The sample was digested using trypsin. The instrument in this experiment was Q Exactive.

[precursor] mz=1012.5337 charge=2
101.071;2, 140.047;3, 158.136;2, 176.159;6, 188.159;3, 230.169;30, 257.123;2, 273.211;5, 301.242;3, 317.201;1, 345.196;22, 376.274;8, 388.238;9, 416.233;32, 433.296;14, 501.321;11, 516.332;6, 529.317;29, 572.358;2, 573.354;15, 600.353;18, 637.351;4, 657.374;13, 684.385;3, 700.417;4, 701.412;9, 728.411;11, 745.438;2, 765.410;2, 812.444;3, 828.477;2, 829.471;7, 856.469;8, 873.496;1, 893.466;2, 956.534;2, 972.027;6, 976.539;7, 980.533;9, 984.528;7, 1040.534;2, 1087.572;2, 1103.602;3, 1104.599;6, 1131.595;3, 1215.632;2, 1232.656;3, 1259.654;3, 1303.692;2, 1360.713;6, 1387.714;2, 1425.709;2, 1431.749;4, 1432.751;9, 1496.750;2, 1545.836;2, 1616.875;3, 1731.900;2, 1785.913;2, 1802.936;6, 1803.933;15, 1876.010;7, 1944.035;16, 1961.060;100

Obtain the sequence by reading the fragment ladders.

Precursor at m/z 1012.5337 and 2+, hence neutral mass 2023.053 Da.

The y ions, taken from the C-terminus, build up from water plus a proton (19.018):
y1 376.274: +357.256 = K(+229.16)
y2 433.296: +57.022 = G
y4 637.351: +204.055 = a gap that fits G + M(+15.99) (order open)
y5 765.410: +128.059 = Q
y6 893.466: +128.056 = Q
y7 1040.534: +147.068 = F
Final y -> MH+: 983.53 = an open gap

b-ion ladder, read starting at the N-terminus, from a single proton (1.007):
b1 345.196: +344.189 = D with the terminal +229.16
b2 416.233: +71.037 = A
b3 529.317: +113.084 = L/I
b4 600.353: +71.036 = A
b5 657.374: +57.021 = G
b6 728.411: +71.037 = A
b7 856.469: +128.058 = Q
b8 984.528: +128.059 = Q
b9 1131.595: +147.067 = F
b10 1259.654: +128.059 = Q
b11 1387.714: +128.060 = Q

From these steps alone: [+229.1629]-DALAGAQQFQQ<gap 204.055>GK[+229.1629]. Any L could be I.

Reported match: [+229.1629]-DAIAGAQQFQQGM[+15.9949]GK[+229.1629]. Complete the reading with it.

The gap of 204.055 is GM[+15.9949], calculated 204.057.
Its calculated mass is 2023.056 Da, and the precursor gives 2023.053.

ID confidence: confident
Matched peaks: 376.274 = y1; 433.296 = y2; 637.351 = y4; 765.410 = y5; 893.466 = y6; 1040.534 = y7; 345.196 = b1; 416.233 = b2; 529.317 = b3; 600.353 = b4; 657.374 = b5; 728.411 = b6; 856.469 = b7; 984.528 = b8; 1131.595 = b9; 1259.654 = b10; 1387.714 = b11; 516.332 = y3-CH4SO; 573.354 = y4-CH4SO; 701.412 = y5-CH4SO; 829.471 = y6-CH4SO; 976.539 = y7-CH4SO; 1104.599 = y8-CH4SO; 1232.656 = y9-CH4SO; 1303.692 = y10-CH4SO; 1360.713 = y11-CH4SO; 1431.749 = y12-CH4SO; 317.201 = a1; 388.238 = a2; 501.321 = a3; 572.358 = a4; 700.417 = a6; 828.477 = a7; 956.534 = a8; 1103.602 = a9; 980.533 = precursor-CH4SO²⁺; 257.123 = internal GAQ; 101.071 = imm(Q); 230.169 = intact tag